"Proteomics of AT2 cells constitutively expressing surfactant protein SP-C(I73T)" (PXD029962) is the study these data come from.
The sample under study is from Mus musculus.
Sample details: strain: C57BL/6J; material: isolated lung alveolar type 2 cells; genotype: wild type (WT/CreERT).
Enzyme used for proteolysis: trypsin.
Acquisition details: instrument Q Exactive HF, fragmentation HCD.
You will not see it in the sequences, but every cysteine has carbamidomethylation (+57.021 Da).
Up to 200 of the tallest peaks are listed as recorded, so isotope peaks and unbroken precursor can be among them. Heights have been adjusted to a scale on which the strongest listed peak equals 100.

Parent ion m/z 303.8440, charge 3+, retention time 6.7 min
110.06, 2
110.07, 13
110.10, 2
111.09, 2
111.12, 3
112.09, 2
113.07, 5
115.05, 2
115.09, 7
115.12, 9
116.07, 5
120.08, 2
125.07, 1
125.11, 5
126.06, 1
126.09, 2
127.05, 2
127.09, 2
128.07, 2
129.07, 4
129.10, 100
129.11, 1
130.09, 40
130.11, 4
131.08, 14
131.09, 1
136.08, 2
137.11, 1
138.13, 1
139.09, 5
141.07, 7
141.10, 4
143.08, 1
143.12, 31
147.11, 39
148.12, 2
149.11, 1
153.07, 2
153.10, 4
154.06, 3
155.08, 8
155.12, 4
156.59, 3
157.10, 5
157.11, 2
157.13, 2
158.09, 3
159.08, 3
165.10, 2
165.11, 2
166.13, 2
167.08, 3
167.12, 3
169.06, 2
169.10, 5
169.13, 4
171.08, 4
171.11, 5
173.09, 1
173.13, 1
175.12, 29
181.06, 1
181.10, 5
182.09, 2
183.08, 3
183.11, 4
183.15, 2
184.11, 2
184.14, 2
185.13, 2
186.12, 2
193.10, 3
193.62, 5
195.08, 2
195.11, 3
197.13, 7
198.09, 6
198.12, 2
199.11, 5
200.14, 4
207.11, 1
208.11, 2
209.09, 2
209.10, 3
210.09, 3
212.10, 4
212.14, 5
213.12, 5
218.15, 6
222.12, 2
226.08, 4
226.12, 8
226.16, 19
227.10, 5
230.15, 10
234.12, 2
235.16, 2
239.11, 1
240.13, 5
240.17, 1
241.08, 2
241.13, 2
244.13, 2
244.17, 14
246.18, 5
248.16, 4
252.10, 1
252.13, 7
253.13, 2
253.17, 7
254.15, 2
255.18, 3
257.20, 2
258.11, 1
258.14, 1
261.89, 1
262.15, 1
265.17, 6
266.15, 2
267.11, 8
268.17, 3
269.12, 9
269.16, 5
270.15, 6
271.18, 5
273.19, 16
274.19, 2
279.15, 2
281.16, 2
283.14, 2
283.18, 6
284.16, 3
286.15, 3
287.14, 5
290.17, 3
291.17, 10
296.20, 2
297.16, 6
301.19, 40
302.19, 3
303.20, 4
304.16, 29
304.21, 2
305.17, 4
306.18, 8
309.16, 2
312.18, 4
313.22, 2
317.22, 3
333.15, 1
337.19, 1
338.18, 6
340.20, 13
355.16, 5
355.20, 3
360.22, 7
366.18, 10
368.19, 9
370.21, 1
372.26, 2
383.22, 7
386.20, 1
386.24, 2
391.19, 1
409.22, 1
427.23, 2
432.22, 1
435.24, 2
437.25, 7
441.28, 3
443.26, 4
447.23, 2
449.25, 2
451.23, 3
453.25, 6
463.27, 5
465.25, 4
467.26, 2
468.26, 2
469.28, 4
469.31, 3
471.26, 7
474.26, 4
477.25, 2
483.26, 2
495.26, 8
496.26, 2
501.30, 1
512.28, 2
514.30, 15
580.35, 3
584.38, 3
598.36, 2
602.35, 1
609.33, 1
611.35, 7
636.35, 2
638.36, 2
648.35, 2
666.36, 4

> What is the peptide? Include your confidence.
NPKTAGPPK
Match probability: 85%

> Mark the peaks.
147.11 y(1); 244.17 y(2); 171.11 y(3)++; 469.28 y(5); 212.10 b(2); 340.20 b(3); 512.28 b(5); 666.36 b(7); 129.10 y(1)-H2O; 130.09 y(1)-NH3; 226.16 y(2)-H2O; 195.08 b(2)-NH3; 495.26 b(5)-NH3; 648.35 b(7)-H2O; 184.11 a(2); 638.36 a(7); 130.11 y(1)-H2O isotope; 131.09 y(1)-NH3 isotope; 148.12 y(1) isotope; 496.26 b(5)-NH3 isotope

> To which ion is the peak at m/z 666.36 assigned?
The peak at m/z 666.36 belongs to b(7), i.e. the first 7 residues (NPKTAGP), charge 1+.

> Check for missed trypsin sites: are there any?
The chain stayed uncut after K3, which makes 1.

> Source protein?
Peregrin (Brpf1, B2RRD7), residues 896 to 904.